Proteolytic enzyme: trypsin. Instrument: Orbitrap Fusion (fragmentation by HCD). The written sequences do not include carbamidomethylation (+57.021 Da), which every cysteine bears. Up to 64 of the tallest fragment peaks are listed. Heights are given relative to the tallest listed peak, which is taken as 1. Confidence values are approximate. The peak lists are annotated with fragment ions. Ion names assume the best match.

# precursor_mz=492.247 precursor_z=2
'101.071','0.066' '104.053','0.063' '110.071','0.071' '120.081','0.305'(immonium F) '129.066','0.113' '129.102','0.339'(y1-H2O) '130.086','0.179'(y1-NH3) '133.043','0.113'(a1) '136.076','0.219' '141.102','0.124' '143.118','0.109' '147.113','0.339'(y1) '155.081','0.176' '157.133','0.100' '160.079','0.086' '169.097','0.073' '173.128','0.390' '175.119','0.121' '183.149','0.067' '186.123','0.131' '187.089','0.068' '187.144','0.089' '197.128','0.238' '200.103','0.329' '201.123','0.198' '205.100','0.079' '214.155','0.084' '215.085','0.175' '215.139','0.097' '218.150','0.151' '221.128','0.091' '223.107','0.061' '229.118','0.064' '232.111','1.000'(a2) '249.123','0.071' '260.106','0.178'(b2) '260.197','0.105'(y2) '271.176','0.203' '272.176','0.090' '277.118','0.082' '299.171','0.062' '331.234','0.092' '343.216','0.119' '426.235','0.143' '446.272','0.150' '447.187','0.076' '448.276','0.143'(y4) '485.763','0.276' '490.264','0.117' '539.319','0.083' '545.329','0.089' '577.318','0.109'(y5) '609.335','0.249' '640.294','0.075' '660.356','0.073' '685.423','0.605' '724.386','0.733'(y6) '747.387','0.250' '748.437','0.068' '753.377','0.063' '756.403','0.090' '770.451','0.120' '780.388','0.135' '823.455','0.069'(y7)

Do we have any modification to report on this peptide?
Negative.

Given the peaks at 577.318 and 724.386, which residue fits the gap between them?
Gap: 147.068 | Match: phenylalanine (F) | Residue mass: 147.068

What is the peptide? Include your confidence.
CVFESTIK
Probability: 99%